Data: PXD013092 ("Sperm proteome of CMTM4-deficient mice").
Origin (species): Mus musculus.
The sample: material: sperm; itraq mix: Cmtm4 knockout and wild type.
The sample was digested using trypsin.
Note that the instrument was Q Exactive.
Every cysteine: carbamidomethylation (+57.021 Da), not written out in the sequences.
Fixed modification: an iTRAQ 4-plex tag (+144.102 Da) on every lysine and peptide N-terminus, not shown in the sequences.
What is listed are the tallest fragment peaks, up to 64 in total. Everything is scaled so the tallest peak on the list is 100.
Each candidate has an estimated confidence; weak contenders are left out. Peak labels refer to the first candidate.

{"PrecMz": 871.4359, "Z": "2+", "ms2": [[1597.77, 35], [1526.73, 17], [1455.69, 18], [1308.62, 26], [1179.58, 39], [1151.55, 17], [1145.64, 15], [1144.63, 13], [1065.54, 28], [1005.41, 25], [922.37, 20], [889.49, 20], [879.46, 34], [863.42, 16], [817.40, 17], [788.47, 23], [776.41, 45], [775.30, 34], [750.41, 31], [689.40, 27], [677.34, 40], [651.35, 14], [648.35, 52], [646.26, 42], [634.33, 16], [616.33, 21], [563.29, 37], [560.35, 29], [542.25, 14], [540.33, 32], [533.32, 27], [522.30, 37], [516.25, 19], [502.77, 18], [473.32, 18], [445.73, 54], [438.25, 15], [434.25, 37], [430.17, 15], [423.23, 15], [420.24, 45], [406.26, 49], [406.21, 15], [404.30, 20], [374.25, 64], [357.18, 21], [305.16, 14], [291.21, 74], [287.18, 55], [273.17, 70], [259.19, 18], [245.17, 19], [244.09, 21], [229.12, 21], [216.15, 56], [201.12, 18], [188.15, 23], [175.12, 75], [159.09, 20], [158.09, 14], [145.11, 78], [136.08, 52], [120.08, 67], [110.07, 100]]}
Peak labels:
175.12: y1+ +R
423.23: y3+ +TF
522.30: y4+ +V
651.35: y5+ +E
750.41: y6+ +V
879.46: y7+ +E
1065.54: y8+ +W
1179.58: y9+ +N
1308.62: y10+ +E
1455.69: y11+ +F
1526.73: y12+ +A
216.15: b1+ +A
287.18: b2+ +A
434.25: b3+ +F
563.29: b4+ +E
677.34: b5+ +N
863.42: b6+ +W
158.09: y1-NH3+
305.16: y2-NH3+
406.21: y3-NH3+
188.15: a1+
259.19: a2+
406.26: a3+
430.17: int ENW
120.08: Imm-F
159.09: Imm-W
145.11: cleaved tag
Best hit: AAFENWEVEVTFR
Estimated confidence: very high, 99%
PTMs: only the fixed ones
Error: -1.2 ppm
Bond coverage: 11 of 12
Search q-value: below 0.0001
Source protein: Protein ERGIC-53 (Lman1, Q9D0F3)
Location: 107-119
Organism: Mus musculus
Measured neutral mass: 1740.857 Da